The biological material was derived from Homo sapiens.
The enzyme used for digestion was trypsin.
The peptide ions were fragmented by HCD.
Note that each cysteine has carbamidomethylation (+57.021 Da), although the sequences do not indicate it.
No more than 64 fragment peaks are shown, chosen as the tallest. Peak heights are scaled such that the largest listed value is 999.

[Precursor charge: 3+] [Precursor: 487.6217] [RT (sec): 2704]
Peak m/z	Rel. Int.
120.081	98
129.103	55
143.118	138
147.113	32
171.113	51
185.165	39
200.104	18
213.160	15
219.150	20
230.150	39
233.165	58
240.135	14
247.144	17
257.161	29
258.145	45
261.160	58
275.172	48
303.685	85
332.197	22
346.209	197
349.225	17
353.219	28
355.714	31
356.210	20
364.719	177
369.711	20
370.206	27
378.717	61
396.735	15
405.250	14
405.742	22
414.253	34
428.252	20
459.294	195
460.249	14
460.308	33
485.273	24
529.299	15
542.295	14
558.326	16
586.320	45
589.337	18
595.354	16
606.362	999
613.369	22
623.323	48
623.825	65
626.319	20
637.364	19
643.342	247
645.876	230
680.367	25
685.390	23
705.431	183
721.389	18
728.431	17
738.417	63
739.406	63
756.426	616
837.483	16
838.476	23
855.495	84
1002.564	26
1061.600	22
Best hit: GLTKENLVFLAQK (secure, 99%)
Explained intensity: 86%
Residues whose order the peaks leave open: G1-L2
Fragment matches:
120.08: F immonium
129.10: y1-H2O+
143.12: a2+
147.11: y1+
171.11: b2+
185.17: LV-CO internal
200.10: AQ internal
213.16: LV internal
219.15: VF-CO internal
230.15: y4++
233.17: FL-CO internal
247.14: VF internal
257.16: y2-H2O+
258.15: y2-NH3+
261.16: FL internal
275.17: y2+
303.69: y5++
332.20: FLA internal
346.21: y3+
353.22: y6++
369.71: b7-H2O++
370.21: b7-NH3++
378.72: b7++
428.25: b8++
459.29: y4+
485.27: KENL internal
529.30: b5+
558.33: b10++
589.34: y5-NH3+
595.35: y10++
606.36: y5+
626.32: b6-NH3+
637.36: y11-NH3++
643.34: b6+
645.88: y11++
705.43: y6+
728.43: a7+
738.42: b7-H2O+
739.41: b7-NH3+
756.43: b7+
837.48: b8-H2O+
838.48: b8-NH3+
855.50: b8+
1002.56: b9+
1061.60: y9+